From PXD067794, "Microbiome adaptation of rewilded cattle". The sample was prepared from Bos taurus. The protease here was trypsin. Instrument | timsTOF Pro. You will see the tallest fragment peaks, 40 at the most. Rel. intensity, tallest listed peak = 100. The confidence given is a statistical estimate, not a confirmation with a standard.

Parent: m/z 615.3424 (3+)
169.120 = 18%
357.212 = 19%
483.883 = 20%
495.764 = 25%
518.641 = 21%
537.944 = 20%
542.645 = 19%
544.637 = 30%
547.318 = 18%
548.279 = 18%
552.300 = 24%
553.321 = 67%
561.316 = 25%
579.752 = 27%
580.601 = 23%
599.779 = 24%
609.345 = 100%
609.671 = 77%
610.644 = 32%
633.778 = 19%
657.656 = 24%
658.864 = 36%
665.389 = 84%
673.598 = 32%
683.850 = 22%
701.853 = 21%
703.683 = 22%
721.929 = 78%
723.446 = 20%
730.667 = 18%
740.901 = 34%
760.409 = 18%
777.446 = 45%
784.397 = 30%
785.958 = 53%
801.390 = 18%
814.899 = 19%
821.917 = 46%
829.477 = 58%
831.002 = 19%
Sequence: DASQILILKDDKTVER (very likely)
Elemental formula: C79H138N22O28
Precursor mass error: +0.2 ppm
Explained intensity: 40%
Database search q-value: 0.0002
Measured neutral mass: 1843.005 Da
Residues whose order the peaks leave open: D1-A2, K9-R16
Labelled peaks: 357.212 int LKD, 495.764 y8 2+, 552.300 y9 2+, 553.321 y14 3+, 609.671 prec-NH3 3+, 665.389 y11 2+, 721.929 y12 2+, 777.446 y13-NH3 2+, 785.958 y13 2+, 829.477 y14 2+